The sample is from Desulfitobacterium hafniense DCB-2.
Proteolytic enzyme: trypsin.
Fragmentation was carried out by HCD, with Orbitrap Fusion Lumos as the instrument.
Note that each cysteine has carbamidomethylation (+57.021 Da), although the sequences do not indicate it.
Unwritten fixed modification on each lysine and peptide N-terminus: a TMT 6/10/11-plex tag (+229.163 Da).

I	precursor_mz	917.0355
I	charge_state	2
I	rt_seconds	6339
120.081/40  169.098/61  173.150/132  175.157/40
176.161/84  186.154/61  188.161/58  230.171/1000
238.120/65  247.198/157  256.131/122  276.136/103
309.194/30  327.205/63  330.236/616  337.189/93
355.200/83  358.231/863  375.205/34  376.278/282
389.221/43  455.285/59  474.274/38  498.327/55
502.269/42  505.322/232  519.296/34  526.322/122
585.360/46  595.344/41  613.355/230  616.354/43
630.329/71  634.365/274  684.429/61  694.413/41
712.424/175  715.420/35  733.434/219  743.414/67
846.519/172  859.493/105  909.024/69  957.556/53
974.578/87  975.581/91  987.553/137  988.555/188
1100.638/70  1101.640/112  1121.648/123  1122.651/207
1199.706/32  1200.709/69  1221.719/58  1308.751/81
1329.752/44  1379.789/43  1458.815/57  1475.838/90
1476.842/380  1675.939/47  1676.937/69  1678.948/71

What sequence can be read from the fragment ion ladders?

The precursor is at m/z 917.0355, its charge is 2+, and its neutral mass is 1832.056 Da.

Series: y; read from: C-terminus; start: water plus a proton (19.018):
y1 376.278: +357.260 = K(+229.16)
y2 505.322: +129.044 = E
y3 634.365: +129.043 = E
y4 733.434: +99.069 = V
y5 846.519: +113.085 = L/I
y6 974.578: +128.059 = Q
y7 1121.648: +147.070 = F
y 1475.838: +354.190 = a gap of unknown composition
MH+ minus the last y ion: 357.23 = Q with the terminal +229.16

b series | from N-terminus | start H+ (1.007):
b1 358.231: +357.224 = Q with the terminal +229.16
b2 455.285: +97.054 = P
b3 526.322: +71.037 = A
b4 613.355: +87.033 = S
b5 712.424: +99.069 = V
b6 859.493: +147.069 = F
b7 987.553: +128.060 = Q
b8 1100.638: +113.085 = L/I
b9 1199.706: +99.068 = V
What remains between the final b ion and the whole peptide (MH+, less water)? 615.35 = a gap of unknown composition

The spectrum is assigned to QPASVFQLVEEK, calculated mass 1832.045 Da. The mass differences alone cannot distinguish L from I.

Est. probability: 99%
Interpreted peaks:
ion	m/z
y1+	376.278
y2+	505.322
y3+	634.365
y4+	733.434
y5+	846.519
y6+	974.578
y7+	1121.648
y11+	1475.838
b1+	358.231
b2+	455.285
b3+	526.322
b4+	613.355
b5+	712.424
b6+	859.493
b7+	987.553
b8+	1100.638
b9+	1199.706
y3-H2O+	616.354
y4-H2O+	715.420
y6-NH3+	957.556
y11-NH3+	1458.815
b4-H2O+	595.344
b5-H2O+	694.413
a1+	330.236
a3+	498.327
a4+	585.360
a5+	684.429
PA internal	169.098
PAS-H2O internal	238.120
PAS internal	256.131
FQ internal	276.136
PASV internal	355.200
VFQ internal	375.205
FQL internal	389.221
PASVF internal	502.269
PASVFQ internal	630.329
immonium F	120.081
intact tag	230.171
y6+ iso1	975.581